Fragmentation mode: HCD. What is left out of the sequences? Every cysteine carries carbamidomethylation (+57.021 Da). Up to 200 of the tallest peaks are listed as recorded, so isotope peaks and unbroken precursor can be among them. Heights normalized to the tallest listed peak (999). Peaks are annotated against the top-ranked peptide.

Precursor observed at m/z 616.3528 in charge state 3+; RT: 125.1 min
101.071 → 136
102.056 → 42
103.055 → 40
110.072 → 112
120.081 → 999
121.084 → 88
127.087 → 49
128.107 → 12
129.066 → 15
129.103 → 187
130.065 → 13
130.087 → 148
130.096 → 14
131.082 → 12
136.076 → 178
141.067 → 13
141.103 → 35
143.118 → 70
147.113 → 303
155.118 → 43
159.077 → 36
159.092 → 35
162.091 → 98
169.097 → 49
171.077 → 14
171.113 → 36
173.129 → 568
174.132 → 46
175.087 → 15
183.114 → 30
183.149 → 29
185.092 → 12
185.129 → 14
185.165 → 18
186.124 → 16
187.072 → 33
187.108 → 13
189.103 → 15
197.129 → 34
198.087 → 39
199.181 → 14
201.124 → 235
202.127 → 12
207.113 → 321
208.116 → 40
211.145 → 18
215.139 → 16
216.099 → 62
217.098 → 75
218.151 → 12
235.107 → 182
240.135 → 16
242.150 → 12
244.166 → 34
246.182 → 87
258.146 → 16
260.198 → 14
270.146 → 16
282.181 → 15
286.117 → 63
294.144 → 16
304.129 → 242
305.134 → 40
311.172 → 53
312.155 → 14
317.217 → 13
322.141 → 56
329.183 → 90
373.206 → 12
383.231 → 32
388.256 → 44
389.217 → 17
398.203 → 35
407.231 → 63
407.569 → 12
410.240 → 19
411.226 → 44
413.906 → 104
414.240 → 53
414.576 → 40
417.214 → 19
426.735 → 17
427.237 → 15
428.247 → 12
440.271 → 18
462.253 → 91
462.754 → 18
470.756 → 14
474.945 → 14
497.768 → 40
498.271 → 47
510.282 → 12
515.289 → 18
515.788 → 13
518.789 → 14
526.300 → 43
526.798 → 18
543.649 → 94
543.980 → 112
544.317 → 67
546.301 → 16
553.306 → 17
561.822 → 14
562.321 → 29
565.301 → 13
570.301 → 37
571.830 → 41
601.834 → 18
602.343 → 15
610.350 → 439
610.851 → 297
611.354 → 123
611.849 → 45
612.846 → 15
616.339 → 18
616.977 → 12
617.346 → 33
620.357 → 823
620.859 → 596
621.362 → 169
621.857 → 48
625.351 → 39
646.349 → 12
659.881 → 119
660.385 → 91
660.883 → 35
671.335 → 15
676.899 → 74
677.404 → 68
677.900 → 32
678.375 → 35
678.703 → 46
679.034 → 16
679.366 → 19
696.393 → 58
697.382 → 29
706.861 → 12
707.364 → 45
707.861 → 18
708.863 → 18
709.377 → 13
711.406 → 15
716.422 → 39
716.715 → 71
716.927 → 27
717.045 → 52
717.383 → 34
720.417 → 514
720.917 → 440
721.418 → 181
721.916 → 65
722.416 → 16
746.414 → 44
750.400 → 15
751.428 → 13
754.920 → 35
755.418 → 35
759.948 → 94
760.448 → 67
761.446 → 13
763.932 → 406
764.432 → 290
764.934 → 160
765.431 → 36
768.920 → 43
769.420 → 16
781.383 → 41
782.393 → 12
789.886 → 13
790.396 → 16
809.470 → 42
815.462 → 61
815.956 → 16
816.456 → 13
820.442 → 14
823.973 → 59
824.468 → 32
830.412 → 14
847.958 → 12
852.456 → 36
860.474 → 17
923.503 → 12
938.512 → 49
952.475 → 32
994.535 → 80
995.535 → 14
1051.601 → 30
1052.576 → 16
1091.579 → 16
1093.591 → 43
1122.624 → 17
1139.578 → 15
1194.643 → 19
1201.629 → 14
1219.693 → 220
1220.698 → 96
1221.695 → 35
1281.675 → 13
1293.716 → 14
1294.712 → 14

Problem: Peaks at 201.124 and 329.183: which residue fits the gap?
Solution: With a residue mass of 128.059, glutamine (Q) matches the gap of 128.059.

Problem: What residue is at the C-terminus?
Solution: That is lysine (K).

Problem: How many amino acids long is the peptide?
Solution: Its length is 17 residues.

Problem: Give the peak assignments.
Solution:
147.113	y1
440.271	y3
625.351	y5
696.393	y6
809.470	y7
938.512	y8
1051.601	y9
526.300	y9^2
1122.624	y10
561.822	y10^2
1219.693	y11
610.350	y11^2
659.881	y12^2
716.422	y13^2
759.948	y14^2
823.973	y15^2
201.124	b2
329.183	b3
129.103	y1-18
130.087	y1-17
553.306	y10-17^2
601.834	y11-17^2
751.428	y14-17^2
815.462	y15-17^2
183.114	b2-18
311.172	b3-18
312.155	b3-17
398.203	b4-18
763.932	b15-18^2
173.129	a2
282.181	int PAL
411.226	int PALE
428.247	int QSIV
101.071	immonium Q
102.056	immonium E
110.072	immonium H
174.132	a2+i
202.127	b2+i
526.798	y9^2+i
610.851	y11^2+i
611.354	y11^2+2i
660.385	y12^2+i
660.883	y12^2+2i
716.927	y13^2+i
760.448	y14^2+i
764.432	b15-18^2+i
764.934	b15-18^2+2i
765.431	b15-18^2+3i
824.468	y15^2+i
1220.698	y11+i
1221.695	y11+2i

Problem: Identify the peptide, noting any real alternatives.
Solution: SIQSIVPALEIANAHRK
How sure: 99%
Not ruled out: -